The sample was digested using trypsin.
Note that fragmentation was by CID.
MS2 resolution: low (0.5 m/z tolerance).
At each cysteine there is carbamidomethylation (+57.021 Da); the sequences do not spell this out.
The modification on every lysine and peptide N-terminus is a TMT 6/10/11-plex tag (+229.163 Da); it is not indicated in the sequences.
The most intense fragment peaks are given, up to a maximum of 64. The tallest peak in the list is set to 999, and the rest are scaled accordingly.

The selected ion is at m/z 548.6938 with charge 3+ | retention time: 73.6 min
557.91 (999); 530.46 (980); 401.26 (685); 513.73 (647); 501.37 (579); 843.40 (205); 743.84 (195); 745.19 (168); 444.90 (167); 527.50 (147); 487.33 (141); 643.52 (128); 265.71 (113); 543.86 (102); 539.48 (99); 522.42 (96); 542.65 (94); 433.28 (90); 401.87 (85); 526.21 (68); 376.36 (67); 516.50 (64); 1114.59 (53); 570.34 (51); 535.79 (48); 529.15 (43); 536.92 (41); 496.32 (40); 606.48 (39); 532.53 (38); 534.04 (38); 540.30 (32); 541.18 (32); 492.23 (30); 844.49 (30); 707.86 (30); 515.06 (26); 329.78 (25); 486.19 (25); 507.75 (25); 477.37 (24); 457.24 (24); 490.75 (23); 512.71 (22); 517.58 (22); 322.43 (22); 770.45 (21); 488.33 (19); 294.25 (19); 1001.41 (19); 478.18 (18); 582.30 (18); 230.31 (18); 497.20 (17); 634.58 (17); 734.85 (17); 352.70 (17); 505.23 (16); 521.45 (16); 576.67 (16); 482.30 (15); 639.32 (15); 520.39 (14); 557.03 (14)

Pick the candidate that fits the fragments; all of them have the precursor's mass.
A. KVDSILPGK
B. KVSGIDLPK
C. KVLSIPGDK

Final answer: A, KVDSILPGK. The counts of b and y ions that match are 17 for A, 4 for B and 4 for C.

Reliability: very strong
Matched peaks:
265.71 y3++
322.43 y4++
376.36 y1
401.26 b3++
433.28 y2
444.90 b4++
501.37 b5++
530.46 y3
542.65 parent-H2O+++
557.91 b6++
606.48 b7++
643.52 y4
843.40 y6
844.49 y6 isotope
1114.59 b6